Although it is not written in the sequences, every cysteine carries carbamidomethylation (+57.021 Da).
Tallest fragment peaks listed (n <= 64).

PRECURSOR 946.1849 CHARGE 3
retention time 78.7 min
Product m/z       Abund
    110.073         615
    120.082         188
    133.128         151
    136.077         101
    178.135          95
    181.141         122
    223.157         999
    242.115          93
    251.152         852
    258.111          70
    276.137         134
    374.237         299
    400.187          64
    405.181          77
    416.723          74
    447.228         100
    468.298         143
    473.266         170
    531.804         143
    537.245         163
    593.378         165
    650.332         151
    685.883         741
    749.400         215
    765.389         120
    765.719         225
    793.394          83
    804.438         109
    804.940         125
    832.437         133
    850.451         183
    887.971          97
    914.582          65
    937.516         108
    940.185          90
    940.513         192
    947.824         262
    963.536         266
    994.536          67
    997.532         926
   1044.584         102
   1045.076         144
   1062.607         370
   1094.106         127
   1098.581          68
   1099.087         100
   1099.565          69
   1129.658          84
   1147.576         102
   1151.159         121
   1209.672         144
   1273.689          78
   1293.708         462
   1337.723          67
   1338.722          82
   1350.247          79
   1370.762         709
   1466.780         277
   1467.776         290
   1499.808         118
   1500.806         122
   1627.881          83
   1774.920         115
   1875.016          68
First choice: HIGNDIVTIVFQEPGALPFTPKSIRS, 90%
Modified residues: none
Monoisotopic mass: 2835.5283 Da
Precursor error: +1.6 ppm
Source protein: Signal-induced proliferation-associated 1-like protein 2 (SIPA1L2, Q9P2F8)
Residues: 701-726
Precursor neutral mass: 2835.533 Da
Identified fragments: 110.073 imm. H, 120.082 imm. F, 223.157 a2, 251.152 b2, 258.111 internal-QE, 276.137 internal-FQ, 400.187 internal-IGND, 405.181 b4-17, 416.723 b8-18^2+, 473.266 b9-18^2+, 531.804 b10^2+, 537.245 b5, 650.332 b6, 685.883 y13^2+, 749.400 b7, 832.437 b8-18, 850.451 b8, 887.971 y16^2+, 937.516 y17^2+, 940.185 parent-18^3+, 940.513 parent-17^3+, 963.536 b9, 1044.584 y19^2+, 1062.607 b10, 1094.106 y20^2+, 1209.672 b11, 1293.708 y24^2+, 1337.723 b12, 1338.722 b12 isotope, 1350.247 y25^2+, 1370.762 y13, 1466.780 b13, 1467.776 b13 isotope, 1499.808 y14, 1500.806 y14 isotope, 1627.881 y15, 1774.920 y16

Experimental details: In terms of species, the sample is from Homo sapiens. Conditions of this sample: extract: whole proteome; method: triplex SILAC (light/medium/heavy), basic reversed-phase fractionation, Q Exactive; silac mix: light lenalidomide 1 uM, medium lenalidomide 10 uM, heavy DMSO; fraction: 03. Method used for fragmentation: HCD.